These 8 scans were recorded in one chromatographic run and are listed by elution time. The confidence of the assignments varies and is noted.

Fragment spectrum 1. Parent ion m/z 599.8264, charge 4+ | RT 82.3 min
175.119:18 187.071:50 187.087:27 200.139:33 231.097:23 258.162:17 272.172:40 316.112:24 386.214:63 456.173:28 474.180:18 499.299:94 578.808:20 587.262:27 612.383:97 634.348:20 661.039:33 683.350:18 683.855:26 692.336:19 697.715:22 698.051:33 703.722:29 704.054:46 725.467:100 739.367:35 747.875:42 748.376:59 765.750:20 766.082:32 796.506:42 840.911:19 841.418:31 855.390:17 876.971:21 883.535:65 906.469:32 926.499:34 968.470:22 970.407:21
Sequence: VWEKVDELKERPWLSVQPR via the M+2 peak
ID confidence: 75%
Next best: other (prob. 25%)
Matched peaks: 175.119 = y1+; 258.162 = a2+; 272.172 = y2+; 499.299 = y4+; 634.348 = y10++; 703.722 = y17+++; 704.054 = y17+++ isotope; 765.750 = y18+++; 766.082 = y18+++ isotope; 876.971 = y14++; 926.499 = y15++

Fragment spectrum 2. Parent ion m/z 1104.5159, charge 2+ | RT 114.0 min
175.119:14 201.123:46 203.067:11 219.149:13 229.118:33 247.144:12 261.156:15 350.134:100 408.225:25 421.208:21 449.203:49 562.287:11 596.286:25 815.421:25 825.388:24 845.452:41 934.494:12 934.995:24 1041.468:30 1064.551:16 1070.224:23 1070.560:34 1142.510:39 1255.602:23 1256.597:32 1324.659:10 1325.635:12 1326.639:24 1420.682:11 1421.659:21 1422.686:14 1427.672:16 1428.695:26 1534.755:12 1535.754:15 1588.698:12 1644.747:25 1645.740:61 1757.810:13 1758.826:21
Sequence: SDFVLGC(cam)TALTSETQGMFNK via the M+2 peak
ID confidence: 99%
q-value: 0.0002; From protein: Glyoxylate reductase/hydroxypyruvate reductase (NEMVEDRAFT_v1g159915, A7RL06); Organism: Nematostella vectensis
Matched peaks: 203.067 = b2+; 219.149 = internal FV-CO; 247.144 = internal FV; 261.156 = y2+; 350.134 = b3+; 408.225 = y3+; 421.208 = a4+; 449.203 = b4+; 562.287 = b5+; 596.286 = y5+; 825.388 = y7+; 1041.468 = y9+; 1142.510 = y10+; 1255.602 = y11+; 1256.597 = y11+ isotope; 1326.639 = y12+; 1427.672 = y13+; 1644.747 = y15+; 1645.740 = y15+ isotope; 1757.810 = y16+; 1758.826 = y16+ isotope

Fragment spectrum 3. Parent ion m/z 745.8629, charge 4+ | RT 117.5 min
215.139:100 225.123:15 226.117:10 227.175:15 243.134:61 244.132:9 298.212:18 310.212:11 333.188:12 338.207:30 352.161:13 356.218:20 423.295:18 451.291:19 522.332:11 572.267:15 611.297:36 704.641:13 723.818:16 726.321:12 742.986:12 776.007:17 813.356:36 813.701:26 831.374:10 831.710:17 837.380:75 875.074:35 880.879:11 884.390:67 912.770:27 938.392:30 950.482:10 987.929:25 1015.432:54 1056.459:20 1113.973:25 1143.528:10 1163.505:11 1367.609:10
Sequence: ELLIALVDHVDANETSDKMASDFMASR via the M+2 peak
ID confidence: 99%
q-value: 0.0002; From protein: Bifunctional lysine-specific demethylase and histidyl-hydroxylase (NEMVEDRAFT_v1g216486, A7SRW4); Organism: Nematostella vectensis
Matched peaks: 215.139 = a2+; 225.123 = b2-H2O+; 227.175 = internal LL; 243.134 = b2+; 298.212 = internal LIA; 333.188 = y3+; 338.207 = b3-H2O+; 352.161 = internal VDH; 356.218 = b3+; 451.291 = b4-H2O+; 522.332 = b5-H2O+; 572.267 = y10++; 611.297 = y5+; 704.641 = y19+++; 723.818 = y13++; 726.321 = y6+; 742.986 = y20+++; 776.007 = y21+++; 813.356 = y7+; 813.701 = y22+++; 837.380 = y23+++; 875.074 = y24+++; 880.879 = y16++; 884.390 = y8+; 912.770 = y25+++; 938.392 = y17++; 987.929 = y18++; 1015.432 = y9+; 1056.459 = y19++; 1113.973 = y20++; 1143.528 = y10+; 1163.505 = y21++

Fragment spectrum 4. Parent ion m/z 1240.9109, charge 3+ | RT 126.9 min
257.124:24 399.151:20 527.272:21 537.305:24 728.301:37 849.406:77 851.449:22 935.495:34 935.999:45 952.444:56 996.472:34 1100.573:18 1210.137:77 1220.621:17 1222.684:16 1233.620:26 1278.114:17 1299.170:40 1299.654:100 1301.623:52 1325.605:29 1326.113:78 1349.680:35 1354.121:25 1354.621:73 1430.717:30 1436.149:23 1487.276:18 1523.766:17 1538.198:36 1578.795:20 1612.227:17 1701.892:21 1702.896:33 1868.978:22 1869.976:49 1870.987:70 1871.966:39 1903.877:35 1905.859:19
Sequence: LQQQFGFYGPPQ(deam)GFGYPGPYGMPHAFPNGFMAGR via the M+1 peak
ID confidence: 40%
Next best: LQQQFGFYGPPQGFGYPGPYGMPHAFPNGFMAGR via the M+2 peak (prob. 20%); other (prob. 40%)
The 1 Da shift has two readings: isotope or deamidation.
Matched peaks for the leading candidate: 849.406 = y8+; 952.444 = y18++; 996.472 = y9+; 1301.623 = y12+; 1326.113 = y25++; 1354.121 = b25-NH3++; 1354.621 = y26++; 1436.149 = b26++; 1538.198 = y29++; 1903.877 = y18+

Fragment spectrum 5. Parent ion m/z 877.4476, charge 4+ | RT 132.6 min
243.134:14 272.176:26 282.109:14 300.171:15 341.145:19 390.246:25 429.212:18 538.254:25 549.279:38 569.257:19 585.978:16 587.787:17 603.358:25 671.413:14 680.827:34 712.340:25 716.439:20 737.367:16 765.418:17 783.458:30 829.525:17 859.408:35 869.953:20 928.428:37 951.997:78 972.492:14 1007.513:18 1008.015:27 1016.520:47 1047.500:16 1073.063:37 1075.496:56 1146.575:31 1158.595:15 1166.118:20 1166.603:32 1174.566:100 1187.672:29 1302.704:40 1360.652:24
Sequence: YFRPSGGYFVWLEFPENIDTQELLNVSKR via the M+2 peak
ID confidence: 99%
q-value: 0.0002
Matched peaks: 243.134 = internal LE; 272.176 = internal WL-CO; 300.171 = internal WL; 341.145 = internal PEN; 390.246 = y3+; 429.212 = internal WLE; 538.254 = b9++; 569.257 = internal PENID; 585.978 = y15+++; 587.787 = b10++; 603.358 = y5+; 680.827 = b11++; 716.439 = y6+; 737.367 = b12++; 765.418 = y13++; 829.525 = y7+; 869.953 = y15-NH3++; 928.428 = b8+; 951.997 = y16++; 1007.513 = y17-H2O++; 1008.015 = y17-NH3++; 1016.520 = y17++; 1047.500 = a9+; 1073.063 = y18++; 1075.496 = b9+; 1146.575 = a10+; 1166.118 = y19++; 1174.566 = b10+; 1187.672 = y10+; 1302.704 = y11+; 1360.652 = b11+

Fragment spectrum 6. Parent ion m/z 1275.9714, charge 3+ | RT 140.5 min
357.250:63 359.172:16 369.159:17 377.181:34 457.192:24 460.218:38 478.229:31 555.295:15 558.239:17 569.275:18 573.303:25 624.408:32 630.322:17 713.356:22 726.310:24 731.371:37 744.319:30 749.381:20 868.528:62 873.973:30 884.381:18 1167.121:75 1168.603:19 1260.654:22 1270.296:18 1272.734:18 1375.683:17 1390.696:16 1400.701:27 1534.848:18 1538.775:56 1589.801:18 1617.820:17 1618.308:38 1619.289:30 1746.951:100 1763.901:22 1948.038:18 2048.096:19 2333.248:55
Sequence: TFQTLGTPTEETWPGMTSLPDYVEFKPFPGIPLK via the M+1 peak
ID confidence: 90%
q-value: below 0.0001; From protein: Cyclin-dependent kinase 7 (NEMVEDRAFT_v1g130552, A7ST16); Organism: Nematostella vectensis
Matched peaks: 357.250 = y3+; 359.172 = b3-H2O+; 377.181 = b3+; 457.192 = internal PTEE; 460.218 = b4-H2O+; 478.229 = b4+; 558.239 = internal PTEET; 573.303 = b5-H2O+; 624.408 = y6+; 630.322 = b6-H2O+; 731.371 = b7-H2O+; 744.319 = internal PTEETW; 749.381 = b7+; 868.528 = y8+; 873.973 = y15++; 1167.121 = y21++; 1272.734 = y11+; 1534.848 = y13+; 1538.775 = y27++; 1617.820 = y29++; 1618.308 = y29++ isotope; 1746.951 = y15+; 2048.096 = y18+; 2333.248 = y21+

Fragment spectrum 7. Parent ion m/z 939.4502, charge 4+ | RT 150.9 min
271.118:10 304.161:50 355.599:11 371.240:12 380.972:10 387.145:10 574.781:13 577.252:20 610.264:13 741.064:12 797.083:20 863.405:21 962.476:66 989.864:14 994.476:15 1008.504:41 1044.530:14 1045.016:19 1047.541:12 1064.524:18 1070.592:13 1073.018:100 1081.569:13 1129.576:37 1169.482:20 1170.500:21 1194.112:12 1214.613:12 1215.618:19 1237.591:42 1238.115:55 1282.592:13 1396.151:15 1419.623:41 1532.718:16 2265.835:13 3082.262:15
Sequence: C(cam)KYSAPVGVWMSEIGTLNQVIHLWQYDSADER via the M+2 peak
ID confidence: 90%
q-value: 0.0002; From protein: NIPSNAP domain-containing protein (NEMVEDRAFT_v1g186249, A7S6D8); Organism: Nematostella vectensis
Matched peaks: 271.118 = b2-H2O+; 304.161 = y2+; 574.781 = b10++; 577.252 = y5+; 610.264 = b5+; 863.405 = b8+; 962.476 = b9+; 1073.018 = y18++; 1129.576 = y19++; 1169.482 = y9+; 1237.591 = y21++; 1396.151 = y23++; 1419.623 = y11+; 1532.718 = y12+

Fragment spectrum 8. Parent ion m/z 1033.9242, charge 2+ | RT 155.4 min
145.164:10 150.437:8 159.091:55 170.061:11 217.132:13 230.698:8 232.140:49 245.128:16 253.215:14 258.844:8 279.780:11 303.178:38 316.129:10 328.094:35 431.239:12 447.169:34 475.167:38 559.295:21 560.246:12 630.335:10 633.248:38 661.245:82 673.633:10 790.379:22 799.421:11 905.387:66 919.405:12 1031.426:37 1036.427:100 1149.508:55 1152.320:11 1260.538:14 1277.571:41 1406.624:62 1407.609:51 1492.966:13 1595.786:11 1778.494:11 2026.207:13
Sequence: C(pyrocam)SPFWEQLMDC(cam)AQQAGR
ID confidence: 70%
Next best: other (prob. 30%)
Matched peaks: 159.091 = Imm-W; 217.132 = internal PF-CO; 232.140 = y2+; 245.128 = internal PF; 303.178 = y3+; 316.129 = internal WE; 328.094 = b3+; 431.239 = y4+; 447.169 = a4+; 475.167 = b4+; 559.295 = y5+; 560.246 = internal PFWE; 630.335 = y6+; 633.248 = a5+; 661.245 = b5+; 905.387 = y8+; 1031.426 = b8+; 1036.427 = y9+; 1149.508 = y10+; 1260.538 = y11-NH3+; 1277.571 = y11+; 1406.624 = y12+

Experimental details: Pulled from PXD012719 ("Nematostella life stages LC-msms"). The sample originates from Nematostella vectensis. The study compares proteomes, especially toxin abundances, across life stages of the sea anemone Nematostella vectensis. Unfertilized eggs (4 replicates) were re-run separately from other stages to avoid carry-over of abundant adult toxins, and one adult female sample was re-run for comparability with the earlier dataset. Protease: trypsin. Fragment spectra were generated by HCD and measured on Q Exactive.